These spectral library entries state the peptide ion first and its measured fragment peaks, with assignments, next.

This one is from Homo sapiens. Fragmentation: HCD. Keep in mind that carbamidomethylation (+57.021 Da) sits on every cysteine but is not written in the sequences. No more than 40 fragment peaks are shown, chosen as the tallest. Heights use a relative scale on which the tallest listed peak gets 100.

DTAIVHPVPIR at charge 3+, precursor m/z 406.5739
110.0720: 36 = Imm-H; 120.0814: 31; 126.0554: 9; 129.1029: 33; 130.0870: 16;
144.0661: 27; 147.1134: 54; 157.1343: 11; 166.0618: 6; 169.1344: 8;
175.1197: 22 = y1; 183.1506: 9; 185.1292: 9; 189.0880: 24 = a2; 199.0719: 13 = b2-H2O;
199.1810: 7; 217.0822: 8 = b2; 233.1657: 37; 237.1354: 17; 260.1979: 15;
261.1606: 15; 270.1095: 6 = b3-H2O; 348.7074: 8; 349.2099: 17; 350.2201: 8 = IVH internal;
355.7018: 7; 359.7231: 22 = y6++; 385.2589: 16 = y3; 409.2573: 8 = y7++; 421.2587: 7 = AIVH internal;
454.7513: 11; 457.2542: 6; 465.8016: 6 = y8++; 501.3196: 12 = y9++; 573.3395: 7;
581.3792: 100 = y5; 599.3555: 16; 600.3575: 31; 718.4365: 15 = y6; 908.4970: 11
Estimated probability: 99%

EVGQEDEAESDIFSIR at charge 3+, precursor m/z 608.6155
120.0813: 8 = Imm-F; 175.1194: 10 = y1; 183.1133: 7; 186.0879: 8 = GQ internal; 201.0874: 9 = EA internal;
201.1239: 11 = a2; 203.0669: 2 = SD internal; 211.1087: 6 = b2-H2O; 221.0849: 4; 229.1182: 4 = b2;
239.0950: 2; 285.1555: 3 = VGQ internal; 288.2037: 6 = y2; 298.1043: 3; 356.1110: 2;
375.1914: 2; 375.2358: 35 = y3; 396.1888: 4 = b4-H2O; 413.1343: 2; 447.2549: 2;
504.2949: 2 = y4-H2O; 522.3048: 100 = y4; 525.2278: 7 = b5-H2O; 543.2404: 2 = b5; 635.3881: 24 = y5;
640.2569: 2 = b6-H2O; 658.2693: 2 = b6; 750.4171: 17 = y6; 769.2991: 5 = b7-H2O; 787.3058: 11 = b7;
819.4426: 2 = y7-H2O; 837.4465: 24 = y7; 840.3402: 4 = b8-H2O; 841.3268: 3 = b8-NH3; 858.3500: 9 = b8;
948.4741: 4 = y8-H2O; 966.4913: 7 = y8; 969.3739: 2 = b9-H2O; 987.3951: 3 = b9; 1189.4537: 10 = b11
Estimated probability: 99%

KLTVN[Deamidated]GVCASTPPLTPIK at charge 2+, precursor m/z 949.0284
110.0716: 13; 120.0806: 31; 127.0865: 24; 129.1021: 84 = y1-H2O; 130.0863: 17 = y1-NH3;
131.0703: 22; 143.0814: 30; 147.1125: 41 = y1; 149.0806: 17; 155.0814: 21;
171.0761: 52; 173.1289: 12; 183.1489: 37 = PL-CO internal; 211.1432: 23 = PL internal; 226.1181: 15;
242.1136: 15; 242.1852: 16 = b2; 260.1975: 13 = y2; 268.1290: 14; 308.1983: 11 = PPL internal;
357.2492: 100 = y3; 365.2200: 12; 409.2442: 29 = TPPL internal; 414.3083: 13 = a4; 442.3024: 23 = b4;
458.2977: 26 = y4; 557.3301: 37 = b5; 723.8678: 12; 765.4876: 81 = y7; 850.4459: 11;
940.0219: 11 = p-H2O++; 940.5194: 20 = p-NH3++; 950.9919: 18; 1051.5521: 34; 1114.5530: 12 = b11-H2O;
1132.5651: 26 = b11; 1184.6302: 19 = y11; 1340.7302: 34 = y13; 1455.7485: 37 = y14; 1540.8159: 12 = b15
Estimated probability: 99%

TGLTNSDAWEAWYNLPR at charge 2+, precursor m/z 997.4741
101.0711: 19; 110.0719: 34; 120.0809: 37; 129.1024: 49; 136.0758: 62 = Imm-Y;
138.0553: 43; 147.1127: 25; 159.0763: 24 = b2; 159.0916: 27 = Imm-W; 168.0658: 19;
175.1199: 52 = y1; 178.0533: 19; 201.1239: 22; 204.0870: 23; 210.0253: 39;
215.1392: 28 = LT internal; 216.0984: 21 = TN internal; 226.1190: 20; 238.1188: 19; 255.1435: 32 = y2-NH3;
256.1290: 28; 272.1730: 90 = y2; 293.0915: 23; 355.1970: 27 = b4-H2O; 375.1680: 21;
385.2546: 29 = y3; 470.2230: 23 = b5-NH3; 499.2999: 36 = y4; 662.3646: 63 = y5; 755.4570: 37;
848.4435: 62 = y6; 919.4781: 100 = y7; 1048.5220: 99 = y8; 1234.6071: 71 = y9; 1235.5955: 49;
1305.6283: 58 = y10; 1420.6658: 34 = y11; 1421.6487: 28; 1507.6843: 23 = y12; 1621.7235: 20 = y13
Estimated probability: 99%

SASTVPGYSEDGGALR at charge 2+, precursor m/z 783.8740
131.0819: 14 = a2; 155.0817: 4 = PG internal; 159.0764: 25 = b2; 171.0769: 3; 213.1236: 6;
228.0977: 11 = b3-H2O; 240.1347: 12; 249.1070: 4; 258.1434: 3; 270.1439: 4;
277.0997: 4; 293.1254: 6; 311.1346: 56; 329.1456: 33 = b4-H2O; 341.1821: 4;
347.1582: 4 = b4; 365.1830: 3; 380.1082: 4; 382.2062: 3; 383.1927: 5;
392.1927: 11; 400.2188: 5; 410.2047: 22; 428.2141: 15 = b5-H2O; 433.1848: 7;
433.2348: 5; 446.2253: 4 = b5; 451.1473: 10; 473.2827: 54 = y5; 522.1811: 4;
561.2658: 24 = y11++; 588.3138: 11 = y6; 717.3572: 4 = y7; 766.2875: 19; 804.3867: 15 = y8;
968.4528: 3; 1024.4663: 6 = y10; 1049.4265: 3; 1103.5153: 5 = y11-H2O; 1121.5216: 100 = y11
Estimated probability: 99%